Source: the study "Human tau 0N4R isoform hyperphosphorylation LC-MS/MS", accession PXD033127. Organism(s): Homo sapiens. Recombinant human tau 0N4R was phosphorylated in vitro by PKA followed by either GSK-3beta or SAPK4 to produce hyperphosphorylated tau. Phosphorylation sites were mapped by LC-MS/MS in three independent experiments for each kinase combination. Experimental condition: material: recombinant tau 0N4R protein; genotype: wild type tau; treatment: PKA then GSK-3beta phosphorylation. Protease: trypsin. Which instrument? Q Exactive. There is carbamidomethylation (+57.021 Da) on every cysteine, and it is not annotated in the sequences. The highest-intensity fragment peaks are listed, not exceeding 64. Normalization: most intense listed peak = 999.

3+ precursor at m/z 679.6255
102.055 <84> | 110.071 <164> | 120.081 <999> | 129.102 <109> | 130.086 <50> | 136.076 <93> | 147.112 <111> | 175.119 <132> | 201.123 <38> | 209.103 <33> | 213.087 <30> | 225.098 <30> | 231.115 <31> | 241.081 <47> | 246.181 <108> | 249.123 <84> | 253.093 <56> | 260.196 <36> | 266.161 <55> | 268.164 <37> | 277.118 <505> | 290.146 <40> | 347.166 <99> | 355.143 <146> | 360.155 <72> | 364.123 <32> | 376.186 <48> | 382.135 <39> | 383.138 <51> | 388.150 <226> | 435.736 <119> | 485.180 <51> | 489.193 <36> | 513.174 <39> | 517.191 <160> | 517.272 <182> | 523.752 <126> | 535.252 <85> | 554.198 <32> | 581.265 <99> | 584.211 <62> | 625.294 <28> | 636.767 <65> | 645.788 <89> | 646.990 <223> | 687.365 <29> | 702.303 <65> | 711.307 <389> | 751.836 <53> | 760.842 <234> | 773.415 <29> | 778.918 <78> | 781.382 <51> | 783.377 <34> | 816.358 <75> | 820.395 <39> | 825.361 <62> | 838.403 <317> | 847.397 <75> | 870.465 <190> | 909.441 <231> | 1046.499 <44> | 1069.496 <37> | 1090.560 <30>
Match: (-17.03)-QEFEVMEDHAGTYGLGDR [99%]
Modified residues: cyclisation to pyroglutamate on the N-terminus
Elemental formula: C87H125N23O32S
Mass error: -1.7 ppm
Matched intensity: 73%
Cleavages seen: 14 of 17
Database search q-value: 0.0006
Species: Homo sapiens
Order not shown by the fragments: Q1-E2, T12-Y13, G14-L15
Fragment matches:
102.06: imm. E
110.07: imm. H
120.08: imm. F
136.08: imm. Y
175.12: y1
209.10: int. HA
213.09: a2
225.10: int. DH-28
231.12: int. VM
241.08: b2
249.12: int. EF-28
253.09: int. DH
277.12: int. EF
290.15: y2
347.17: y3
360.16: a3
364.12: int. EDH-18
376.19: int. FEV
382.14: int. EDH
388.15: b3
489.19: a4
513.17: int. MEDH
517.19: b4
517.27: y5
523.75: y10^2
581.27: y11^2
645.79: y12^2
702.30: y13-18^2
711.31: y13^2
751.84: y14-18^2
760.84: y14^2
781.38: y7
816.36: y15-18^2
820.40: y8-18
825.36: y15^2
838.40: y8
909.44: y9
1046.50: y10